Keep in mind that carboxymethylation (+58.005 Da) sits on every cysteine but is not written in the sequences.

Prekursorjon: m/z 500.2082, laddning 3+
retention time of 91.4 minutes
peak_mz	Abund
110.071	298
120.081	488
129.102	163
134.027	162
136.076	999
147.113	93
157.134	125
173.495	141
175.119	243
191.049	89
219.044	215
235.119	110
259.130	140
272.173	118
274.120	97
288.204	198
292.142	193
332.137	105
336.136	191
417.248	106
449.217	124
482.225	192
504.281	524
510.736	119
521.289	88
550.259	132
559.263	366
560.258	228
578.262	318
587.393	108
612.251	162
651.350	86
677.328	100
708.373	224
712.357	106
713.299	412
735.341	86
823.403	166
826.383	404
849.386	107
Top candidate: CGYPGHLTFECR, probability 99%
Modifications: only the fixed ones | Monoisotopic mass: 1497.6017 Da | Precursor mass error: +0.7 ppm | Explained intensity: 56% | Protein: Protein SREK1IP1 (SREK1IP1, Q8N9Q2) | Residues: 18-29 | Residues whose order the peaks leave open: C1-G2, F9-E10
Fragment annotation: 175.119 y1, 336.136 y2, 612.251 y4, 713.299 y5, 826.383 y6, 482.225 y7^2, 510.736 y8^2, 559.263 y9^2, 219.044 b2, 550.259 y9-H2O^2, 134.027 a1, 191.049 a2, 292.142 int PGH, 110.071 imm(H), 120.081 imm(F), 136.076 imm(Y)

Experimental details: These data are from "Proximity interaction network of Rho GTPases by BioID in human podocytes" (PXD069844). Sample source (organism): Homo sapiens. BioID proximity labelling in immortalized human podocytes with BirA-tagged RhoA, Rac1 and Cdc42 baits. Baits cover wild-type, nucleotide-free and constitutively active forms to map interactors of each nucleotide state. Conditions of this sample: material: immortalized podocytes, streptavidin pulldown; treatment: BioID bait Rac1; genotype: wild type. Enzymatic digestion was performed using trypsin. The measurements were made on Orbitrap Fusion.